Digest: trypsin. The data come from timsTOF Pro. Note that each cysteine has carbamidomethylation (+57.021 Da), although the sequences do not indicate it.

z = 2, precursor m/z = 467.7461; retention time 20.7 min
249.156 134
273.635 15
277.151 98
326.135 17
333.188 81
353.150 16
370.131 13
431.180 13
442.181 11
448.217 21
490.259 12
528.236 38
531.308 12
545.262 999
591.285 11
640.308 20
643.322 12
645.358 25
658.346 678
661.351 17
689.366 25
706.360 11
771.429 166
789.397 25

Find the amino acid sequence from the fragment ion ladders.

Neutral mass 933.478 Da (precursor m/z 467.7461, 2+).

The y ladder begins at 19.018 (water plus a proton) and is read from the C-terminus:
y 333.188: +314.170 = a gap that fits K + W (order open)
y 448.217: +115.029 = D
y 545.262: +97.045 = P
y 658.346: +113.084 = L/I
y 771.429: +113.083 = L/I
Going from the last y ion to the whole peptide (MH+): 163.06 = Y

Combined: YLLPD(314.170 Da). These steps give only the mass of each gap. L = Leu or Ile.

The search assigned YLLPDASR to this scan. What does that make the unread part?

ASR accounts for the 314.170 gap (calc. 314.170).
Peptide mass: 933.492 Da (calculated).

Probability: 99%
What each peak is:
m/z 249.156: a2
m/z 277.151: b2
m/z 333.188: y3
m/z 431.180: y4-NH3
m/z 448.217: y4
m/z 528.236: y5-NH3
m/z 545.262: y5
m/z 658.346: y6
m/z 771.429: y7